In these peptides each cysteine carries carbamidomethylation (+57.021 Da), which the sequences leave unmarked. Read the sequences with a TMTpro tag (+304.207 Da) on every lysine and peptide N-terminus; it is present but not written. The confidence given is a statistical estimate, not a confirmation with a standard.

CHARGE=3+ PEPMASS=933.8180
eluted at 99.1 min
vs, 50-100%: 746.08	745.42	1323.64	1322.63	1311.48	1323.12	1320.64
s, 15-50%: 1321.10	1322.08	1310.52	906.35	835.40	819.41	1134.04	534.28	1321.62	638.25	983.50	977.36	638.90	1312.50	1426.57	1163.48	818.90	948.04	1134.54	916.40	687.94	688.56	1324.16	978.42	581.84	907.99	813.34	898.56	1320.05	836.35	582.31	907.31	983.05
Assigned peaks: 534.28 -> b2; 581.84 -> b5²⁺; 638.25 -> b6²⁺; 687.94 -> b7²⁺; 745.42 -> b8²⁺; 818.90 -> b9²⁺; 819.41 -> y13²⁺; 835.40 -> y6; 836.35 -> y6+i; 906.35 -> y7; 907.31 -> y7+i; 977.36 -> y8; 978.42 -> y8+i; 983.50 -> b12²⁺; 1134.04 -> y16²⁺; 1163.48 -> y9; 1310.52 -> y10
Suggested sequence: NDKPVLVDFWAAWCGPCR (99%)
PTMs: only the fixed ones
Mass error: +1.4 ppm
Intensity explained: 39%
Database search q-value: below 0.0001
Protein match: Thioredoxin (KY5_4054, A0A291QBS1)
Residues: 20-37
Species: Streptomyces formicae
Observed mass: 2798.432 Da
Order not shown by the fragments: N1-D2, K3-V5, W13-R18

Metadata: Sample organism: Streptomyces formicae. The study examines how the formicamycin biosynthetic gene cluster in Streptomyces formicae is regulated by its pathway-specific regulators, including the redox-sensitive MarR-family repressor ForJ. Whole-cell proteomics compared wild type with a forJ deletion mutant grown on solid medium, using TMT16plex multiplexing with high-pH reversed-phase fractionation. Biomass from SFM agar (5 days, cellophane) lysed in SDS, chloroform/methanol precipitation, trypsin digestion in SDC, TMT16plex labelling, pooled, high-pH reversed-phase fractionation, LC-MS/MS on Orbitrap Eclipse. Conditions of this sample: material: whole-cell biomass; medium: SFM agar; time: 5 days growth. The peptides result from digestion with trypsin. Instrument and fragmentation method: Orbitrap Eclipse, CID. Fragment tolerance: 0.5 m/z.